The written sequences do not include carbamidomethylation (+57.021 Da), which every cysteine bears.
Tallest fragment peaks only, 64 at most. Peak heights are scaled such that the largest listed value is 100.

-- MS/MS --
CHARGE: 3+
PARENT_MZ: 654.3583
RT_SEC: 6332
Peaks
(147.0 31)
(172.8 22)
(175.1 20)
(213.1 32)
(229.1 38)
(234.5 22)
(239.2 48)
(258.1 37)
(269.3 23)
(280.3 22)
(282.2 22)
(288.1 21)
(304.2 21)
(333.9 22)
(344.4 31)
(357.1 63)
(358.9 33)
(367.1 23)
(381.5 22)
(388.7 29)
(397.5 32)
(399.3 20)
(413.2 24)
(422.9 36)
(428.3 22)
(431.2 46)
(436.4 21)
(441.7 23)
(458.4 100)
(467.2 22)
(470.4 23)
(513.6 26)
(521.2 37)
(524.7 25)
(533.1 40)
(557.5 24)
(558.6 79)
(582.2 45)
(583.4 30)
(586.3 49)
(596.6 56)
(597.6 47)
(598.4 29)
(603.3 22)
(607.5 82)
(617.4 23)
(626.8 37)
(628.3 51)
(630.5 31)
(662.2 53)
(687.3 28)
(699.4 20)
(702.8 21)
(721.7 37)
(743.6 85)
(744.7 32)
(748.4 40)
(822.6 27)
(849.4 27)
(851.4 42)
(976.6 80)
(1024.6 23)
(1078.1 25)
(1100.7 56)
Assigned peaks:
mz,ion
175.1,y1 +R
288.1,y2 +I
458.4,y4 +VA
557.5,y5 +V
628.3,y6 +A
743.6,y7 +D
1100.7,y10 +DLE
607.5,y11^2+ +I
748.4,b6
976.6,b8 +ID
702.8,b12^2+
617.4,b5-H2O
744.7,y7 isotope
Best hit: LQTEYLIDLEDAVVAIR - very strong, 99%
Chemical formula: C88H145N21O29; Explained intensity: 28%; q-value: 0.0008; Stretches of unproven order: L1-L6, L9-E10, V14-A15

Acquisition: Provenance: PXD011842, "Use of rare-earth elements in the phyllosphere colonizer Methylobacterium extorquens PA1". The analysed material came from Methylorubrum extorquens PA1. Experimental condition: strain: PA1; material: bacterial cells. Cleavage enzyme: trypsin. MS2 spectra: HCD, acquired on Orbitrap Fusion. Expect fragment mass errors of up to 0.5 m/z.